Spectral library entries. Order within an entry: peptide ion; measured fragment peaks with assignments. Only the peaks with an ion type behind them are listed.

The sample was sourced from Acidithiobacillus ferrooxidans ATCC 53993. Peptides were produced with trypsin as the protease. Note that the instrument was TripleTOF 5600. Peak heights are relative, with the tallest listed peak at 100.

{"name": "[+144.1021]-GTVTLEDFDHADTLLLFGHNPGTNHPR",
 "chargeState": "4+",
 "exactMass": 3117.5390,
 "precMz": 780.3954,
 "peaks": {"110.071": [40, "immonium H"],"120.079": [14, "immonium F"],"303.181": [22, "b2"],"374.249": [12, "a3"],"402.249": [23, "b3"],"503.305": [17, "b4"],"515.244": [12, "y9^2+"],"598.362": [17, "b5-H2O"],"607.289": [10, "y5-NH3"],"630.301": [13, "b10^2+"],"761.373": [25, "y7-NH3"],"778.393": [100, "y7"],"860.454": [25, "b7"],"892.438": [47, "y8"],"1086.528": [31, "y10"],"1122.548": [48, "b9"],"1329.647": [16, "y12-NH3"],"1445.649": [34, "b12"],"1518.730": [18, "a13"],"1528.689": [41, "b13-H2O"],"1546.733": [25, "b13"],"1559.786": [32, "precursor^2+"],"1641.794": [17, "b14-H2O"],"1659.785": [33, "b14"]}}
Posterior probability: 99%

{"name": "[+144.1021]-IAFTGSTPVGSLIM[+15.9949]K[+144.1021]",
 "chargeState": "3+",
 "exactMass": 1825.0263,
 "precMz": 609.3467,
 "peaks": {"120.083": [11, "immonium F"],"145.111": [41, "intact tag"],"169.133": [32, "int(PV-CO)"],"197.127": [11, "int(PV)"],"230.196": [22, "a1"],"254.149": [12, "int(PVG)"],"258.196": [30, "b1"],"291.214": [76, "y1"],"329.233": [52, "b2"],"341.184": [14, "int(PVGS)"],"374.253": [100, "y2-CH4SO"],"438.249": [52, "y2"],"448.304": [50, "a3"],"454.269": [11, "y7^2+"],"476.301": [76, "b3"],"487.337": [44, "y3-CH4SO"],"533.326": [18, "y3-H2O"],"551.335": [30, "y3"],"559.332": [55, "b4-H2O"],"577.345": [23, "b4"],"600.419": [19, "y4-CH4SO"],"616.358": [24, "b5-H2O"],"634.368": [49, "b5"],"664.425": [18, "y4"],"703.393": [74, "b6-H2O"],"721.411": [42, "b6"],"744.476": [86, "y6-CH4SO"],"751.463": [8, "y5"],"790.470": [9, "y6-H2O"],"794.459": [12, "a7"],"804.433": [62, "b7-H2O"],"808.472": [59, "y6"],"822.451": [34, "b7"],"907.550": [11, "y7"],"940.594": [23, "y8-CH4SO"],"1004.594": [12, "y8"]}}
Posterior probability: 99%

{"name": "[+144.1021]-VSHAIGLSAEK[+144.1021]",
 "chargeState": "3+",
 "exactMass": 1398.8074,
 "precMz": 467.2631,
 "peaks": {"110.072": [50, "immonium H"],"270.161": [33, "b4^2+"],"291.213": [100, "y1"],"313.195": [21, "b2-H2O"],"331.206": [29, "b2"],"346.197": [20, "b6-H2O^2+"],"440.269": [53, "a3"],"491.295": [39, "y3"],"539.310": [69, "b4"],"560.313": [12, "y4-H2O"],"578.327": [56, "y4"],"691.419": [17, "y5"],"748.432": [48, "y6"]}}
Posterior probability: 90%

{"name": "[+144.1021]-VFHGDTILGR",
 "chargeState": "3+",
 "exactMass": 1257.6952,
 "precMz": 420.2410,
 "peaks": {"110.071": [100, "immonium H"],"145.111": [38, "intact tag"],"158.090": [18, "y1-NH3"],"175.118": [20, "y1"],"216.181": [20, "a1"],"244.179": [38, "b1"],"310.116": [7, "int(HGD)"],"328.195": [27, "y3-NH3"],"345.224": [58, "y3"],"391.248": [32, "b2"],"458.311": [32, "y4"],"500.312": [11, "a3"],"528.308": [25, "b3"],"559.356": [37, "y5"],"682.337": [4, "b5-H2O"],"700.356": [28, "b5"],"713.388": [19, "y7-H2O"],"731.412": [26, "y7"],"783.400": [8, "b6-H2O"]}}
Posterior probability: 99%